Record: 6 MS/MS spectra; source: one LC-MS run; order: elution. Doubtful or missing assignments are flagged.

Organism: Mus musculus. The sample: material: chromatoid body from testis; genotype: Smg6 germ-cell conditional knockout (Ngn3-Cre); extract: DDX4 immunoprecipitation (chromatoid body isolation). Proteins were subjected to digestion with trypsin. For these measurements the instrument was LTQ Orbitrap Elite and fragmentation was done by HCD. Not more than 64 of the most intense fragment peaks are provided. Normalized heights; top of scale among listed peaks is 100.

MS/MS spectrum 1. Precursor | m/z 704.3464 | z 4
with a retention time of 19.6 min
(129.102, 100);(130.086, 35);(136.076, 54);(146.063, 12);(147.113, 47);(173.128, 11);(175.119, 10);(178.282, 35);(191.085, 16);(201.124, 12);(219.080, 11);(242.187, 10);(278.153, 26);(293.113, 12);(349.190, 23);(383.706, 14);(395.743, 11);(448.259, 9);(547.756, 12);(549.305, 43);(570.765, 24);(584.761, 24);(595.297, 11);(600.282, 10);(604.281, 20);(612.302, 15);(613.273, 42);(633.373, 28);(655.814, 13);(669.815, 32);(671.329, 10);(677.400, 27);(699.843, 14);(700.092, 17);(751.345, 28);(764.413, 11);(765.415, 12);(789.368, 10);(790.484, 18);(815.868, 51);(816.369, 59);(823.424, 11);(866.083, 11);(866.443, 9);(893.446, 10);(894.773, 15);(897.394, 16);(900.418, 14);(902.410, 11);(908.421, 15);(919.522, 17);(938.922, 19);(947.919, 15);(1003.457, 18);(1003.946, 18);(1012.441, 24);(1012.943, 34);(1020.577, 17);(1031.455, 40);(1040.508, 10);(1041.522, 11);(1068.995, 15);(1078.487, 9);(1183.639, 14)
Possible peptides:
  MSGNGRELGEHGLYEYTELKTVAMK selected as M+1 (prob. 0.99)
Intensity explained: 76% | Protein match: Aldehyde dehydrogenase 1A1 (Aldh1a1, P24549) | Position in protein: 471-495
Fragment assignments: y1-H2O 129.10, y1-NH3 130.09, imm Y 136.08, y1 147.11, TV-CO internal 173.13, a2 191.09, TV internal 201.12, b2 219.08, LK internal 242.19, y2 278.15, YE internal 293.11, y3 349.19, y7^2 395.74, y4 448.26, y5 549.31, b11^2 584.76, b12^2 613.27, b13^2 669.82, y24^4 671.33, y6 677.40, precursor-NH3^4 699.84, precursor-NH3^4 M+1 700.09, b14^2 751.35, b21^3 789.37, y7 790.48, b15^2 815.87, b15^2 M+1 816.37, y14^2 823.42, y24^3 894.77, b16^2 897.39, b9 902.41, y8 919.52, b17-H2O^2 938.92, b17^2 947.92, a10 1003.46, b18^2 1012.44, b18^2 M+1 1012.94, y9 1020.58, b10 1031.46, y18^2 1041.52, b19^2 1069.00, y10 1183.64

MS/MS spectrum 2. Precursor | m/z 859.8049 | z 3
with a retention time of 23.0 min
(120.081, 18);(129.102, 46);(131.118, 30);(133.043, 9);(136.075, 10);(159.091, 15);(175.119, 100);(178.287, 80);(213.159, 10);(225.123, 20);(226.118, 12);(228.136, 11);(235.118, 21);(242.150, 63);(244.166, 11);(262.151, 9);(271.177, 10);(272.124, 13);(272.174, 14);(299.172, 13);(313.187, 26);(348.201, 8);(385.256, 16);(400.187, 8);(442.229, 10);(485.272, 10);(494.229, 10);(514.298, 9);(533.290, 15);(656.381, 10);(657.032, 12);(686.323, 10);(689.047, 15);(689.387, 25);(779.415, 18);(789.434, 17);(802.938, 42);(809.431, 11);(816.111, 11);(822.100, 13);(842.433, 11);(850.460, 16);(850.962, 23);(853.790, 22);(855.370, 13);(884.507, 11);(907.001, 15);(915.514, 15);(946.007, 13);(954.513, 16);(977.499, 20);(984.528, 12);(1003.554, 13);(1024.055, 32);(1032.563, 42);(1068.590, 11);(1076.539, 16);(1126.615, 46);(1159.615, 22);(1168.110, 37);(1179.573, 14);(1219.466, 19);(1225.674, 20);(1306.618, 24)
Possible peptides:
  LQAEAPHIVVGTPGRVFDMLNRR selected as M+1 (prob. 0.90)
Intensity explained: 37% | Protein match: Eukaryotic initiation factor 4A-II (Eif4a2, P10630) | Position in protein: 148-170
Fragment assignments: imm F 120.08, y1 175.12, b2-NH3 225.12, b2 242.15, AEA internal 272.12, b3 313.19, PHI internal 348.20, b4 442.23, y5 689.39, y14^2 809.43, y15-NH3^2 850.46, y15-NH3^2 M+1 850.96, precursor-NH3^3 853.79, y16-NH3^2 907.00, y16^2 915.51, y18-NH3^2 1024.06, y18^2 1032.56, y21-NH3^2 1159.62

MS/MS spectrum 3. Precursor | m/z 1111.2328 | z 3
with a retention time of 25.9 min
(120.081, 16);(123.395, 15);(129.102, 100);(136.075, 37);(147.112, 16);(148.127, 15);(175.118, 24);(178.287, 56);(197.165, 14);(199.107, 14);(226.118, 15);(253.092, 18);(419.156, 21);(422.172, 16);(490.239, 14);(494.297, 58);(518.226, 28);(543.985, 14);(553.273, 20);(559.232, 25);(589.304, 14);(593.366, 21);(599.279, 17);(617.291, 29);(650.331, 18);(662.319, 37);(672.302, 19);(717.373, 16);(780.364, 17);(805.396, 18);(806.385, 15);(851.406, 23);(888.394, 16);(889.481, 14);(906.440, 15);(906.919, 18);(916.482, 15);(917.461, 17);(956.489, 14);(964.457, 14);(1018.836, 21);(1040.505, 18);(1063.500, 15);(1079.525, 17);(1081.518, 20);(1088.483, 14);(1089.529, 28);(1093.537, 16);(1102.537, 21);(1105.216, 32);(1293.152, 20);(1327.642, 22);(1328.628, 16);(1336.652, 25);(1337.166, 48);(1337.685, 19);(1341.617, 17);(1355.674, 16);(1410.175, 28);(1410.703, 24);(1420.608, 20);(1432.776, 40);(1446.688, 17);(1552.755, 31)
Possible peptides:
  KVITAFNDGLNHLDSLKGTFASLSELHC[Carbamidomethyl]DK selected as M+1 (prob. 0.75)
  KVITAFNDGLN[Deamidated]HLDSLKGTFASLSELHC[Carbamidomethyl]DK (prob. 0.15)
Fragment assignments, taking the likeliest candidate: imm F 120.08, y1-H2O 129.10, y1 147.11, y3 422.17, y4 559.23, y5 672.30, y7 888.39, b8 889.48, y19^2 1079.53, y9 1088.48, precursor-NH3^3 1105.22, y24-NH3^2 1327.64, y13-H2O 1446.69

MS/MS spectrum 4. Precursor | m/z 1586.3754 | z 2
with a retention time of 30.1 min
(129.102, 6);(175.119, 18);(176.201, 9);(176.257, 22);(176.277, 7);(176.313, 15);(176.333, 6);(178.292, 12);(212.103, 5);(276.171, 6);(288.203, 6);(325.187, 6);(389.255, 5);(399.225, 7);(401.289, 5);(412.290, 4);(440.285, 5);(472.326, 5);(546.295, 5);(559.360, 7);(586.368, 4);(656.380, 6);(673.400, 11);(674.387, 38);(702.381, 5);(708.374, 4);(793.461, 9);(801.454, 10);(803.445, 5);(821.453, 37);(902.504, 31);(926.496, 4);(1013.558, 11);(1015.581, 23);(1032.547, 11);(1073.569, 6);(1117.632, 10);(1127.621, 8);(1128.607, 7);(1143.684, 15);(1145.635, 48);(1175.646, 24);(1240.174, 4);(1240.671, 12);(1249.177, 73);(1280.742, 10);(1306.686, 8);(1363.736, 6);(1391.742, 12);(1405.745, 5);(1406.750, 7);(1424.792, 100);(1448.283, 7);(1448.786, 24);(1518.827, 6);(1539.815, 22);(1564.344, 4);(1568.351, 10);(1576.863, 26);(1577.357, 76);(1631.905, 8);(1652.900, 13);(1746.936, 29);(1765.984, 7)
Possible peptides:
  FKLGLDFPNLPYLIDGSHKITQSNAILR selected as M+1 (prob. 0.99)
Intensity explained: 87%
Fragment assignments: y1 175.12, PN internal 212.10, b2 276.17, y2 288.20, PNL internal 325.19, b3 389.26, LGLD internal 399.23, y3 401.29, KLGL internal 412.29, y4 472.33, b5 559.36, y5 586.37, b6-H2O 656.38, y6 673.40, b6 674.39, a7 793.46, y7 801.45, b7-H2O 803.45, b7 821.45, y8 902.50, y18^2 1013.56, y9 1015.58, b9 1032.55, a10 1117.63, b10-H2O 1127.62, b10-NH3 1128.61, y10 1143.68, b10 1145.64, y21^2 1175.65, y22-H2O^2 1240.17, b22-H2O^2 1240.67, y22^2 1249.18, y11 1280.74, y23^2 1306.69, y25^2 1391.74, b12 1405.75, b12 M+1 1406.75, y13 1424.79, y26^2 1448.28, y26^2 M+1 1448.79, b13 1518.83, y14 1539.82, precursor-H2O^2 1576.86, precursor-NH3^2 1577.36, b14 1631.91, y15 1652.90, b15 1746.94, y16 1765.98

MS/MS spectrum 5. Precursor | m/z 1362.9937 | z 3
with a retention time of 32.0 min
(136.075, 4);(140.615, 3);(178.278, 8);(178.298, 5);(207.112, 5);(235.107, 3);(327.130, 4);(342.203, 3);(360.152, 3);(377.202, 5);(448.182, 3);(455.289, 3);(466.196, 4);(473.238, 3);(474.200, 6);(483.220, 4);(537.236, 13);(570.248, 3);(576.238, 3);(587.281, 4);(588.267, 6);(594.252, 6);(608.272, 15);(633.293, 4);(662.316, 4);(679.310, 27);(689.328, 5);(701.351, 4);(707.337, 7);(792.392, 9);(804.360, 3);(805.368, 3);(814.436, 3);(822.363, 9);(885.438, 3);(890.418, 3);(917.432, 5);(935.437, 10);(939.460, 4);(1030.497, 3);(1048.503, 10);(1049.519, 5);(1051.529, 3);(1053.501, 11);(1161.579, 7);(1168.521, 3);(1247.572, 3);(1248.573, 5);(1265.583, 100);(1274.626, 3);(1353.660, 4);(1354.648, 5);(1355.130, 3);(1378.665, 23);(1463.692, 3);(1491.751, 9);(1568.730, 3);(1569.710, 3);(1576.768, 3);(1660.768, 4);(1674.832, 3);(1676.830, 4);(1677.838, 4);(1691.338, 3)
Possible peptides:
  AYSGSQIDILIDQGKDDEFLSN[Deamidated]GQLLPDNFIAAC[Carbamidomethyl]TEK (prob. 0.45)
  AYSGSQIDILIDQGKDDEFLSNGQLLPDNFIAAC[Carbamidomethyl]TEK selected as M+1 (prob. 0.35)
  none of these (prob. 0.20)
Fragment assignments, taking the likeliest candidate: imm Y 136.08, a2 207.11, b2 235.11, PDN internal 327.13, IDI internal 342.20, SGSQ internal 360.15, y3 377.20, b5-H2O 448.18, IDIL internal 455.29, b5 466.20, PDNF internal 474.20, y4 537.24, b6-H2O 576.24, PDNFI internal 587.28, b6 594.25, y5 608.27, y11^2 633.29, y6 679.31, b7-H2O 689.33, b7 707.34, y7 792.39, b8-H2O 804.36, b8 822.36, b9-H2O 917.43, b9 935.44, y8 939.46, b19^2 1048.50, y9 1053.50, y10 1168.52, y11-H2O 1247.57, y11-NH3 1248.57, y11 1265.58, b25^2 1355.13, y12 1378.67, y26^2 1463.69, y13 1491.75, y28^2 1576.77, y15 1676.83, y15 M+1 1677.84

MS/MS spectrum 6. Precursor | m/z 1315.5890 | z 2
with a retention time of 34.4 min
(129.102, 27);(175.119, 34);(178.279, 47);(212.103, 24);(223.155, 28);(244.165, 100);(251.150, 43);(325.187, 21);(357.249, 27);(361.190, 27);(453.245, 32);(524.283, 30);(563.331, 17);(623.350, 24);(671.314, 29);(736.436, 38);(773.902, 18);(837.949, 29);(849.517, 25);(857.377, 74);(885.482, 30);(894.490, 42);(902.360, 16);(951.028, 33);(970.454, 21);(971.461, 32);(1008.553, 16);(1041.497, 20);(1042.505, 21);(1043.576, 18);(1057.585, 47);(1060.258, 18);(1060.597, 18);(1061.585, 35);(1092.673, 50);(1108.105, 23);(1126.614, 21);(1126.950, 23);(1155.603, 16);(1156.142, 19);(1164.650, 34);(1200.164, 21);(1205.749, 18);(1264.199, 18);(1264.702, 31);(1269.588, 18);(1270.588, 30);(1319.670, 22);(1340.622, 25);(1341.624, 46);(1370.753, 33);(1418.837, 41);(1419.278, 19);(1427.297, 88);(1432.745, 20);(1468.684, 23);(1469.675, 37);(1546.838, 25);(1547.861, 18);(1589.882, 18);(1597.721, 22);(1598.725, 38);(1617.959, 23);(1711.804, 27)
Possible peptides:
  TGSGDADDSLLEQANNAIGEYFADR selected as M+1 (prob. 0.90)
Intensity explained: 25% | Protein match: WD repeat-containing protein 35 (Wdr35, Q8BND3) | Position in protein: 789-813
Fragment assignments: y1 175.12, y5 671.31, y7 857.38, y8 970.45, y8 M+1 971.46, y9 1041.50, y9 M+1 1042.51, y11 1269.59, y11 M+1 1270.59, y12 1340.62, y12 M+1 1341.62, y13 1468.68, y13 M+1 1469.68, y14 1597.72, y14 M+1 1598.73